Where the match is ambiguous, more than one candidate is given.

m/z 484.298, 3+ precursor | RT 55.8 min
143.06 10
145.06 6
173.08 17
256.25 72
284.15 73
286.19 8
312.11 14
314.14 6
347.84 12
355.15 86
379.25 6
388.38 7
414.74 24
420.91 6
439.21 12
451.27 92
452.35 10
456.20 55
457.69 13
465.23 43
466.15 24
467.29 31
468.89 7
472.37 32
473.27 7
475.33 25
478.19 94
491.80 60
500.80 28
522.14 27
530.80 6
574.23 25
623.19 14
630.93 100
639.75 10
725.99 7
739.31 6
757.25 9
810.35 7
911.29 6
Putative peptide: TALSTIAVATAK(+304.21)
Posterior probability: 0.99
Lower-ranked matches: nothing close
Formula: C58[13C]7H116N14[15N]2O20 | Calculated mass: 1449.8727 Da | Share of listed intensity explained: 61% | Protein match: Titin (TTN, Q8WZ42) | Taxon: Homo sapiens | Neutral mass: 1449.872 Da | Stretches of unproven order: T1-A2, S4-V8
Matched peaks: 145.06 [a2], 173.08 [b2], 286.19 [b3], 312.11 [y3++], 347.84 [y4++], 355.15 [b4-H2O], 379.25 [b8++], 414.74 [b9++], 451.27 [y1], 452.35 [y1 13C], 456.20 [b10-H2O++ or b5-H2O], 465.23 [b10++], 478.19 [precursor-H2O+++], 491.80 [b11-H2O++], 500.80 [b11++], 522.14 [y2], 530.80 [y8-H2O++], 574.23 [y9-H2O++], 623.19 [y3], 639.75 [y10++], 739.31 [b8-H2O], 757.25 [b8], 810.35 [b9-H2O], 911.29 [b10-H2O]

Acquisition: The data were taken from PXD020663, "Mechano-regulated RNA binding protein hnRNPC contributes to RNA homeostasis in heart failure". The sample was obtained from Homo sapiens. Protease: trypsin. Precursors were fragmented using CID; instrument: Orbitrap Fusion Lumos. Fragment m/z values are accurate only to about 0.5.